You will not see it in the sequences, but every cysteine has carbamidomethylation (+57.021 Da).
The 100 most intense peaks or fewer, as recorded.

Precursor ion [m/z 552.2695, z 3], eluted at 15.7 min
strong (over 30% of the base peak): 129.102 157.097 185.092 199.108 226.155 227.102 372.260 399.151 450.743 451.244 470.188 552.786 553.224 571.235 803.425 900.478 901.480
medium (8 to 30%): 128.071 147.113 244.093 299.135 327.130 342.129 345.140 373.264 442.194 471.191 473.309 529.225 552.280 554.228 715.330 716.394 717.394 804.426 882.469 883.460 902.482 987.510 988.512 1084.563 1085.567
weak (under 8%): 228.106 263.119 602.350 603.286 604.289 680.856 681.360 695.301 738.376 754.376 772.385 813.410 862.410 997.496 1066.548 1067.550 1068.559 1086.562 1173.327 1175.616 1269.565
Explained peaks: y1-H2O+ 129.102; y1+ 147.113; internal PS-CO 157.097; internal PS 185.092; a2+ 199.108; internal PK 226.155; b2+ 227.102; b2+ 13C 228.106; internal NE 244.093; internal PSN 299.135; internal NET-H2O 327.130; b3+ 342.129; internal NET 345.140; y3+ 372.260; y3+ 13C 373.264; b4+ 399.151; a5+ 442.194; y8++ 450.743; y8++ 13C 451.244; b5+ 470.188; b5+ 13C 471.191; y4+ 473.309; internal PSNET 529.225; b6+ 571.235; y5+ 602.350; y6+ 716.394; y6+ 13C 717.394; y7+ 803.425; y7+ 13C 804.426; y8-H2O+ 882.469; y8+ 900.478; y8+ 13C 901.480; y8+ 13C2 902.482; y9+ 987.510; y9+ 13C 988.512; y10-H2O+ 1066.548; y10-H2O+ 13C 1067.550; y10-H2O+ 13C2 1068.559; y10+ 1084.563; y10+ 13C 1085.567; y10+ 13C2 1086.562
Interpretation: (+26.02)-AEDGATPSPSNETPKK
P(correct): 0.90
Calculated mass: 1653.7846 Da
Matched intensity: 84%
From protein: Myristoylated alanine-rich C-kinase substrate (MARCKS, P29966)
Position in protein: 138-153
Measured neutral mass: 1653.787 Da
Residues the ladder does not order: A1-E2, P14-K15

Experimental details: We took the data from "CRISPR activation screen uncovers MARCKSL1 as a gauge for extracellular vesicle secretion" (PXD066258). Species sampled: Homo sapiens. Enzyme: trypsin. The peptide ions were fragmented by HCD.